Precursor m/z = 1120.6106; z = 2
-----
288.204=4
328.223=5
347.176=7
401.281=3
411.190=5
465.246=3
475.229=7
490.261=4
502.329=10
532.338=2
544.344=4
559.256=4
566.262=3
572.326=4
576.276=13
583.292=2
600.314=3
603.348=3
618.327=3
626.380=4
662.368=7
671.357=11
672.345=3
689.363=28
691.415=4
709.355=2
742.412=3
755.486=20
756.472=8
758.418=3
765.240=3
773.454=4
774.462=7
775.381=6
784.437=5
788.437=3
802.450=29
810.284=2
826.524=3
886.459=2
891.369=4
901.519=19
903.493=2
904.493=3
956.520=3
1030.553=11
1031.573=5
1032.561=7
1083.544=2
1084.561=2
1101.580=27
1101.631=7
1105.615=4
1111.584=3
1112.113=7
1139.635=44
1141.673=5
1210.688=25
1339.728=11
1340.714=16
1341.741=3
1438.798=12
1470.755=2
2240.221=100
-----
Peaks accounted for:
y2 +IR 288.204
y3 +L 401.281
y4 +T 502.329
y7 +PGV 755.486
y8 +A 826.524
y11 +PES 1139.635
y12 +A 1210.688
y13 +E 1339.728
y14 +V 1438.798
b3 +AQF 347.176
b4 +Q 475.229
b5 +T 576.276
b6 +L 689.363
b7 +I 802.450
b8 +V 901.519
b9 +E 1030.553
b10 +A 1101.580
b5-NH3 559.256
b6-H2O 671.357
b6-NH3 672.345
b7-H2O 784.437
b10-NH3 1084.561
p-NH3(2+) 1112.113
p 2240.221
internal TLI 328.223
Possible identities:
#1 AQFQTLIVEAPESAPGVTLIR (confidence 0.90)
PTMs: none
Elemental formula: C101H166N26O31
Calculated mass: 2239.2212 Da
Error: -6.5 ppm
Matched intensity: 72%
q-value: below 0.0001
Protein's organism: Caulobacter vibrioides
Observed mass: 2239.207 Da

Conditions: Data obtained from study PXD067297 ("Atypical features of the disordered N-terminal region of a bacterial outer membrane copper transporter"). Organism of origin: Caulobacter vibrioides NA1000. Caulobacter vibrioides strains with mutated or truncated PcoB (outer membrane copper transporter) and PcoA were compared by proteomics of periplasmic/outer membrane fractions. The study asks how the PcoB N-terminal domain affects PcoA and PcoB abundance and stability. The sample: strain: NA1000; medium: PYE. Digestion: trypsin. Tandem mass spectra were obtained on timsTOF Pro.